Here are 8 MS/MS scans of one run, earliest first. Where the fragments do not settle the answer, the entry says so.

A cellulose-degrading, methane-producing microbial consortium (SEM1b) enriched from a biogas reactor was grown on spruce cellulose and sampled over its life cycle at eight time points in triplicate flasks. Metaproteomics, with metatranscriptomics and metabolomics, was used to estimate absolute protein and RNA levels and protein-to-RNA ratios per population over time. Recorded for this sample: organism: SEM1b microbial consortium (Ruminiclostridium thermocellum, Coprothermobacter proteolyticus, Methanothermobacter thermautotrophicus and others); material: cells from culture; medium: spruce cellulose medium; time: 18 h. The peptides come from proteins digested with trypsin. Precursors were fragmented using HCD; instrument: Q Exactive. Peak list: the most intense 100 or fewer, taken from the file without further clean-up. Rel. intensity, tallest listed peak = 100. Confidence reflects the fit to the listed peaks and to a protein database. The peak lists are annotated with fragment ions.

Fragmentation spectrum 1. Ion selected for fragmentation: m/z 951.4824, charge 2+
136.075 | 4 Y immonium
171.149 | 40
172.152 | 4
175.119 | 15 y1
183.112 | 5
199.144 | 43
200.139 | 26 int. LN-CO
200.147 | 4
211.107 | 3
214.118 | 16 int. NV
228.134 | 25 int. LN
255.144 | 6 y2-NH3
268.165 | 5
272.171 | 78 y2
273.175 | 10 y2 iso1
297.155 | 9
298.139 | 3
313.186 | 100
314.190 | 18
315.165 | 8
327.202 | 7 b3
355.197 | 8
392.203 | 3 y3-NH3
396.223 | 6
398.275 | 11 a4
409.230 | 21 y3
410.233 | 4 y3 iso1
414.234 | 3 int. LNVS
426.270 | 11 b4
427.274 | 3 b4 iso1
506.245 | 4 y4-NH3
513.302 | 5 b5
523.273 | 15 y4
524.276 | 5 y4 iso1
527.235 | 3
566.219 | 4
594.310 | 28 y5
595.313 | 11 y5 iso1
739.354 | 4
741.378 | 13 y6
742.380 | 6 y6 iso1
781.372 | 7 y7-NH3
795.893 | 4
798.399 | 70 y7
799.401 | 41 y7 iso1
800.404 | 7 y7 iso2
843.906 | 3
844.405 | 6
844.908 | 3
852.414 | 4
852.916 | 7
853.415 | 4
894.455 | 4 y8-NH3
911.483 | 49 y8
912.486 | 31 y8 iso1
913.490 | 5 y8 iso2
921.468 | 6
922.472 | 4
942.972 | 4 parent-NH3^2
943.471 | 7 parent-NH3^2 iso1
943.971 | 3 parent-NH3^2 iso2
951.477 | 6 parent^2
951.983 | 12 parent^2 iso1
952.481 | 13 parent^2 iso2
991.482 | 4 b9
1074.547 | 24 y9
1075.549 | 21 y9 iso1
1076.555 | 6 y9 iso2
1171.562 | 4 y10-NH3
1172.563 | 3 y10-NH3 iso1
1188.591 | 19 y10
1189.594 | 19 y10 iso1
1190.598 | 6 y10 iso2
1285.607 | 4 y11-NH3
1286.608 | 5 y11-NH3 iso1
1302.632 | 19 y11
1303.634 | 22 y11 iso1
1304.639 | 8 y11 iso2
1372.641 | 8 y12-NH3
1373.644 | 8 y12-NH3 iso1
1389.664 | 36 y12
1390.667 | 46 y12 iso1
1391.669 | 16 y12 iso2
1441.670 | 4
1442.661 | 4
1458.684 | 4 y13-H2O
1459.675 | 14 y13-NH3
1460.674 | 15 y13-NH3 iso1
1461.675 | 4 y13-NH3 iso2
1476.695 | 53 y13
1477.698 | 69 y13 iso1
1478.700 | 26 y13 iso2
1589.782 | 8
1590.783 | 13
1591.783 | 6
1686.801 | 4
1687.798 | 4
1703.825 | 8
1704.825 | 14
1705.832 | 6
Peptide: VLNVSSNNYLGFANHPR (confidence 0.75)

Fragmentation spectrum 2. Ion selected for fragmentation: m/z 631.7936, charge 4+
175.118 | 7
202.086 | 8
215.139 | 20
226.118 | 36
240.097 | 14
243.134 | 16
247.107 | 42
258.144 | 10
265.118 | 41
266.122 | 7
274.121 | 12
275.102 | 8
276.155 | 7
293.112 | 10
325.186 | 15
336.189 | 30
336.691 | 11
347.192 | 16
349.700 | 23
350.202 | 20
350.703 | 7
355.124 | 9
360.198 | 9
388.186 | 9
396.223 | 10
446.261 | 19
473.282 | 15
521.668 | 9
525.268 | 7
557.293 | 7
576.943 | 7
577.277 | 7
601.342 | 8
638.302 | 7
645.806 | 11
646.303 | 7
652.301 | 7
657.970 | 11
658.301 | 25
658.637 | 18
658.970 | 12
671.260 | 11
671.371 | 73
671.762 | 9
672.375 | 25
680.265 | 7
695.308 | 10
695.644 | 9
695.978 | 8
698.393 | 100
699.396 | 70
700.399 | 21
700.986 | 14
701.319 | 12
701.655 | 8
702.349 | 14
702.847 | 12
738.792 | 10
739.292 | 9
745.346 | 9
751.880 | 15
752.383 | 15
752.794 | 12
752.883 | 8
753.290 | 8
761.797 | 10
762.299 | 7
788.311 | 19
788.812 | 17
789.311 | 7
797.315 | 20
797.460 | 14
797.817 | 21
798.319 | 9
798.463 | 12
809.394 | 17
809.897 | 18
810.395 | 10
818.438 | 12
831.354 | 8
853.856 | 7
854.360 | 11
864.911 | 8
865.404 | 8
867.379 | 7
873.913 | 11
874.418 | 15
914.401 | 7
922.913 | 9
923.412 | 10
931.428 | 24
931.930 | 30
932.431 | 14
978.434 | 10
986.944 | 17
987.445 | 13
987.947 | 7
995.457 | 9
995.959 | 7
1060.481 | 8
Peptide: unknown

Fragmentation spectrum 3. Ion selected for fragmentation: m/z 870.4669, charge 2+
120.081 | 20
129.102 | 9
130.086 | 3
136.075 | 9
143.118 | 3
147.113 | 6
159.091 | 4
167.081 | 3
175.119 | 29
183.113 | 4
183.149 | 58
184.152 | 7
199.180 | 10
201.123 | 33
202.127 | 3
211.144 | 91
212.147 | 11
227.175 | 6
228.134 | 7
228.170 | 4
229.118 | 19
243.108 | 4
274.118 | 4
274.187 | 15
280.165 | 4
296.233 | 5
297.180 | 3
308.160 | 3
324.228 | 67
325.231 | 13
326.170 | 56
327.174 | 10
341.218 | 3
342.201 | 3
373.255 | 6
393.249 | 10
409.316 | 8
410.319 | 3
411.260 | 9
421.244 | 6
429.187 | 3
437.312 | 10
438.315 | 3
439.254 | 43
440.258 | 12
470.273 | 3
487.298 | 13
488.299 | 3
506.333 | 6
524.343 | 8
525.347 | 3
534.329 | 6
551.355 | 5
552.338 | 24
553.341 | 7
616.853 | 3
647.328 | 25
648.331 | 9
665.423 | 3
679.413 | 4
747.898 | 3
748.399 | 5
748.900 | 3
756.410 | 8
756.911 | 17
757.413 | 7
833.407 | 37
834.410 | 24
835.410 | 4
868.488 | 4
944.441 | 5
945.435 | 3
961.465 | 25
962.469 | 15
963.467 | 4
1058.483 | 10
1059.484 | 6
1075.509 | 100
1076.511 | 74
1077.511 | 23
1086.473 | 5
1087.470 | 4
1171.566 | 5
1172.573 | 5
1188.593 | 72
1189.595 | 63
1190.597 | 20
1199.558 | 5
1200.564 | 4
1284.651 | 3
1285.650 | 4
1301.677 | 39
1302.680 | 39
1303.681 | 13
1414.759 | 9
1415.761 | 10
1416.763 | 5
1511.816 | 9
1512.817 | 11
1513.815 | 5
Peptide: not identified

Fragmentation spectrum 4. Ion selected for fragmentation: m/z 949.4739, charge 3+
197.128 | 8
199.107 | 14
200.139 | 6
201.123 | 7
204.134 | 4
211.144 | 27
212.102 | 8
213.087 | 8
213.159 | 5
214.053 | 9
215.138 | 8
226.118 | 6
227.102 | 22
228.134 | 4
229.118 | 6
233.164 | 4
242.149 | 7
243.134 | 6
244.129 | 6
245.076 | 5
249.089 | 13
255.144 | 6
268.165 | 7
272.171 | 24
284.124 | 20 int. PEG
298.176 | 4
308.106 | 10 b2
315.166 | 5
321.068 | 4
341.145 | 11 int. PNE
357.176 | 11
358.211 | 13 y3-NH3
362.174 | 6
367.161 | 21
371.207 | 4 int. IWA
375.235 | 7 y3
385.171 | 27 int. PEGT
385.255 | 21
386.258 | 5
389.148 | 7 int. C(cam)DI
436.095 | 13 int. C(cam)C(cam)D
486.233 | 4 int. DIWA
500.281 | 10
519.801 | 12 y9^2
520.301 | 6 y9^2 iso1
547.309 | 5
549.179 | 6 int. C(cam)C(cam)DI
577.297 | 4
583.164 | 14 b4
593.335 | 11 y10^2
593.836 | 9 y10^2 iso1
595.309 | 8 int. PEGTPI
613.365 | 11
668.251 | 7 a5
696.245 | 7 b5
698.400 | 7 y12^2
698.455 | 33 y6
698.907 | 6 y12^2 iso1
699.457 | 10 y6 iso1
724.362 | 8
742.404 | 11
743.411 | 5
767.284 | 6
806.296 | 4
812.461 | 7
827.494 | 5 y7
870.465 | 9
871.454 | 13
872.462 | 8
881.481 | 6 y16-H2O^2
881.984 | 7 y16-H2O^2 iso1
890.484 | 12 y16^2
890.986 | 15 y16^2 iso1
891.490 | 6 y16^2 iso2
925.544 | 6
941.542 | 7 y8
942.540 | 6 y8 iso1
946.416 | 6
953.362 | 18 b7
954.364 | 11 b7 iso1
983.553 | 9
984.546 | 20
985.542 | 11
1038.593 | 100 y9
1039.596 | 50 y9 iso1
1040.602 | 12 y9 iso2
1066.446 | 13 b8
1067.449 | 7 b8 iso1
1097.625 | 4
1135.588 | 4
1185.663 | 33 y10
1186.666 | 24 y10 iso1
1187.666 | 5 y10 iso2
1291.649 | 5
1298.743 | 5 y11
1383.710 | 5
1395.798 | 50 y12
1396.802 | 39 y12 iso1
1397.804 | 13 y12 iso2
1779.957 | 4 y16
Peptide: FC(cam)C(cam)DIWAIPEGTPIFPNEPIITVR picked at isotope +1 (confidence 0.98)

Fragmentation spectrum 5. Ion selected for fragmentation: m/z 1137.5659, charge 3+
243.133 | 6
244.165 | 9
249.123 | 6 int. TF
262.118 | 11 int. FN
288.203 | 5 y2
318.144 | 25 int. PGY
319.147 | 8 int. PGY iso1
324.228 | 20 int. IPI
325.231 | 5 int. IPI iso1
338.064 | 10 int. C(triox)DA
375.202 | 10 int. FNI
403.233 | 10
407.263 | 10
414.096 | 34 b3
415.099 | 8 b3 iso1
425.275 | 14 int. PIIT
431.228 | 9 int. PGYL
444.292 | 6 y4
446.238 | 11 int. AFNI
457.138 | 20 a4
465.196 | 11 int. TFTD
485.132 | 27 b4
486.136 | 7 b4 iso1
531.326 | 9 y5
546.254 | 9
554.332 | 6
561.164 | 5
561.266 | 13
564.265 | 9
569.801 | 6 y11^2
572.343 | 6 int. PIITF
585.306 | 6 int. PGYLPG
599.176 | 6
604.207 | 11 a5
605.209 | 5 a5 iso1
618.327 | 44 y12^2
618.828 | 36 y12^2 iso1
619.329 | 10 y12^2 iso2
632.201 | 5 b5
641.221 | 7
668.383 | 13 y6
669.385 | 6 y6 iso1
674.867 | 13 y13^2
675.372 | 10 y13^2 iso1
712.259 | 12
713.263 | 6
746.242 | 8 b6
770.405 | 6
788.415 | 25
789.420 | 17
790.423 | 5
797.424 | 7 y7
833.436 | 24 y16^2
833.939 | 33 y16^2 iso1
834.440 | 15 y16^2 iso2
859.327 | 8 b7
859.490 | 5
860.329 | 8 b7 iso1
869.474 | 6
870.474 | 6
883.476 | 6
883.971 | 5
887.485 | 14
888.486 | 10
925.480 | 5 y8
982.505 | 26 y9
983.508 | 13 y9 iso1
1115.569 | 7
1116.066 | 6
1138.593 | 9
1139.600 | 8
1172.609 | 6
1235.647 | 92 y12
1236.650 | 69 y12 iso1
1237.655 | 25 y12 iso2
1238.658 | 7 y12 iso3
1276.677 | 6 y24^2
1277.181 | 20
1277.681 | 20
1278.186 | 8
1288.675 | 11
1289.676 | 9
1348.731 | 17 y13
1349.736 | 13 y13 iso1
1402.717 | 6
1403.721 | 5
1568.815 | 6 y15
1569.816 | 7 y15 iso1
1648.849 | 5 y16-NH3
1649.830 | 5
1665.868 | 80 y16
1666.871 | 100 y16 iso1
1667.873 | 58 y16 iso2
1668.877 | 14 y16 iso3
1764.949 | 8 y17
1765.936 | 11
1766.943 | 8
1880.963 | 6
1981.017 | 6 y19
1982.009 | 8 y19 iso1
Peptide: FC(triox)DAFNIPIITFTDVPGYLPGVGQEHSGVIR (confidence 0.85)

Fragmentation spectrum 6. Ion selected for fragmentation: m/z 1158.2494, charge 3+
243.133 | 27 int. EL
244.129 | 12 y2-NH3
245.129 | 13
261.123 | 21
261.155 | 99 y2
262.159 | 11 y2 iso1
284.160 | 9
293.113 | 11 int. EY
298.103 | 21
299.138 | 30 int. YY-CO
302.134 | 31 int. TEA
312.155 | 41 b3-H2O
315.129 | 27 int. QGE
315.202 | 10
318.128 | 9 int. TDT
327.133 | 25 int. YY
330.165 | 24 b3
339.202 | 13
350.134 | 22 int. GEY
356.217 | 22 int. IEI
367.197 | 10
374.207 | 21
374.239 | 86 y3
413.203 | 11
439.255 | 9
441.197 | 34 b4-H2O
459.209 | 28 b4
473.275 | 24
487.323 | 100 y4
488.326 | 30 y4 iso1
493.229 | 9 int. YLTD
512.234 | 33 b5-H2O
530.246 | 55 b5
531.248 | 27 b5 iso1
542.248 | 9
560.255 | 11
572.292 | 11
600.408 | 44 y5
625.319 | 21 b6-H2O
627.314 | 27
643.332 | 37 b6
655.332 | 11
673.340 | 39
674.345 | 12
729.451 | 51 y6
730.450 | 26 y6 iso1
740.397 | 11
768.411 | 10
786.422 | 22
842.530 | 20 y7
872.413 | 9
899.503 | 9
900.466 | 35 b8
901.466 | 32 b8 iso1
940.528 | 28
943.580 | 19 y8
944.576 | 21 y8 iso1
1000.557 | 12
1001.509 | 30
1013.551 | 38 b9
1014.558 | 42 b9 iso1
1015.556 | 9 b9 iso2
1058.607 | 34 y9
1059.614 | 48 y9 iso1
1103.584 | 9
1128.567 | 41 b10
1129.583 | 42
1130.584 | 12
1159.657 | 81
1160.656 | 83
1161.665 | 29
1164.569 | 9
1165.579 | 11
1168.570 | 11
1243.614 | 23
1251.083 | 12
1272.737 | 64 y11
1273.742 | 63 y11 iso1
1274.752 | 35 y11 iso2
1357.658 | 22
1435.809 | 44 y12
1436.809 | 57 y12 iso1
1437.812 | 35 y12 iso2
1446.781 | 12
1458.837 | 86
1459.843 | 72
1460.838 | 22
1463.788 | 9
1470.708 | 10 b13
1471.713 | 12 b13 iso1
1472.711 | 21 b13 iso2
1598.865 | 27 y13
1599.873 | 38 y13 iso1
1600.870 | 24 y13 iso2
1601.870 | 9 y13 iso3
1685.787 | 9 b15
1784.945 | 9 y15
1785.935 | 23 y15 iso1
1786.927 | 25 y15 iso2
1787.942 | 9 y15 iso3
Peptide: DLTEALKELDNNNSQGEYYLTDTIEILINK picked at isotope +3 (confidence 0.70) or DLTEALKELDN(deam)NNSQGEYYLTDTIEILINK picked at isotope +2 (confidence 0.20) or DLTEALKELDNN(deam)NSQGEYYLTDTIEILINK picked at isotope +2 (confidence 0.05)
Either deamidation, or the instrument picked a heavier isotope.

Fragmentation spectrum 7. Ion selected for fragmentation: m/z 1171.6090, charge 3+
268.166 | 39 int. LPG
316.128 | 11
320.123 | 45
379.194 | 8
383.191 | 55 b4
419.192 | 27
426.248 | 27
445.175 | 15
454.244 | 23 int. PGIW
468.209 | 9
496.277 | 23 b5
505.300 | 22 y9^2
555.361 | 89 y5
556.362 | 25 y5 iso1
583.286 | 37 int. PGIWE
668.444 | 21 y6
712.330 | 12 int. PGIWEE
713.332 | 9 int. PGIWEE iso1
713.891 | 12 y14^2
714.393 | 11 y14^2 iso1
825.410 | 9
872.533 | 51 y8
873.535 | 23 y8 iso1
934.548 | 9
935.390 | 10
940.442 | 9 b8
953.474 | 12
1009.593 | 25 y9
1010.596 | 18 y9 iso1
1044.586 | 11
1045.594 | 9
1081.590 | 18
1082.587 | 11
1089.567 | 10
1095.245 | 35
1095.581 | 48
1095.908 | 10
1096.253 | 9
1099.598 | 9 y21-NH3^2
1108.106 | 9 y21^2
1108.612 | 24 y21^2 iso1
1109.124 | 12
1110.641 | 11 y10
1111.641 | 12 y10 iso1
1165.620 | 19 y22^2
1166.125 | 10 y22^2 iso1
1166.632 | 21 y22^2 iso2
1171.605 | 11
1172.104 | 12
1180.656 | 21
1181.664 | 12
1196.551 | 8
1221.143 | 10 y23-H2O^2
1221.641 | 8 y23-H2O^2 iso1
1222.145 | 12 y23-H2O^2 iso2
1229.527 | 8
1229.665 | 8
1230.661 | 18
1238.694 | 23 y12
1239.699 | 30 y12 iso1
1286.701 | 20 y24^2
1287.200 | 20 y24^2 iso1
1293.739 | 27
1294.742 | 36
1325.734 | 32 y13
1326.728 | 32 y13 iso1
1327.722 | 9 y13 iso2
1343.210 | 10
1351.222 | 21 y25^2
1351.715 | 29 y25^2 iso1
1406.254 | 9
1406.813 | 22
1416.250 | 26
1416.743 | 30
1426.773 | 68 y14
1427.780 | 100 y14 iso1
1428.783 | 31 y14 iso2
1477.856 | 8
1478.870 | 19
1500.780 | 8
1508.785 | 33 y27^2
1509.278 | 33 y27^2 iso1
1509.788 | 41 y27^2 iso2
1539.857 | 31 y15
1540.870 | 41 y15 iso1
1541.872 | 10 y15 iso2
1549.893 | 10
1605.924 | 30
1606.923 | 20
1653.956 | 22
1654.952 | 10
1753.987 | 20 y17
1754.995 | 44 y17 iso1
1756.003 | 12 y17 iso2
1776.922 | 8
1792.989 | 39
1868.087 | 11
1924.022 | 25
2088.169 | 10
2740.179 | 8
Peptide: DLPGIWEELQ(deam)DQGYLTLITSGATHGFLPLLGR picked at isotope +1 (confidence 0.80) or DLPGIWEELQDQ(deam)GYLTLITSGATHGFLPLLGR picked at isotope +1 (confidence 0.05)

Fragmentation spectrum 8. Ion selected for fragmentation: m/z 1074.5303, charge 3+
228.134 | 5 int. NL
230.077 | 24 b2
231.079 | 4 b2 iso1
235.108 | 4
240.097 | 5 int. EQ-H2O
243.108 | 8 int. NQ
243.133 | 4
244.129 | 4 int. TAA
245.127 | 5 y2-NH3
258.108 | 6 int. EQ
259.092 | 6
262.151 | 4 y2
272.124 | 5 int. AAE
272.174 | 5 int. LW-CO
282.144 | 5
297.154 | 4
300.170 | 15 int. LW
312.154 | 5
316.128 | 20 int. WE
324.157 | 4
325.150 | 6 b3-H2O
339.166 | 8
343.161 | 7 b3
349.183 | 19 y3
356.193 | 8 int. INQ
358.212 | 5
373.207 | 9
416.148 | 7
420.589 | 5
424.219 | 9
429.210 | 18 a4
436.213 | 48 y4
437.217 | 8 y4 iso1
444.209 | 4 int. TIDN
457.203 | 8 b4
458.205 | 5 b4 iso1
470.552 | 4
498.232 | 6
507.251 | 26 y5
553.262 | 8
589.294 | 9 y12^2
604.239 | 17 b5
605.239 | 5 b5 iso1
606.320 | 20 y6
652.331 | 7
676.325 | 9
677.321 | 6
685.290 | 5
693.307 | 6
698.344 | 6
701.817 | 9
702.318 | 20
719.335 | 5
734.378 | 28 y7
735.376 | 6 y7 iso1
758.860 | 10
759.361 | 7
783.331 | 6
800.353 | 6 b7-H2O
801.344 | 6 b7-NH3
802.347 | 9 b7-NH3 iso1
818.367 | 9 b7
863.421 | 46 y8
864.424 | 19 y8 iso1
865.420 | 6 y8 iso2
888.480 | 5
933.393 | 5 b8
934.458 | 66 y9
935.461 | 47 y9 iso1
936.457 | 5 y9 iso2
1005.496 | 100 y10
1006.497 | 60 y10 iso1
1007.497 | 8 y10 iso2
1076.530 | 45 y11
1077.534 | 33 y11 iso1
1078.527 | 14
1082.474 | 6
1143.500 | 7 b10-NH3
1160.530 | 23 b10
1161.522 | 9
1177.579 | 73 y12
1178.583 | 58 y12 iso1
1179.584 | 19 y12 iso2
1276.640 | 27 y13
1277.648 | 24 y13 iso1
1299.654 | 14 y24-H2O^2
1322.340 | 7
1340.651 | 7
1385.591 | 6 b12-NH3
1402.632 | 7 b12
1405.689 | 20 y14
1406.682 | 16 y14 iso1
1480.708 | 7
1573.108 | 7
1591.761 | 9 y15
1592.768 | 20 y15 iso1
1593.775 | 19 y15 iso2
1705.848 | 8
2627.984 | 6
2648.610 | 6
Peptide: DNLNM(ox)TIDNINQILWEVTAAAEQVASSSR picked at isotope +2 (confidence 0.99)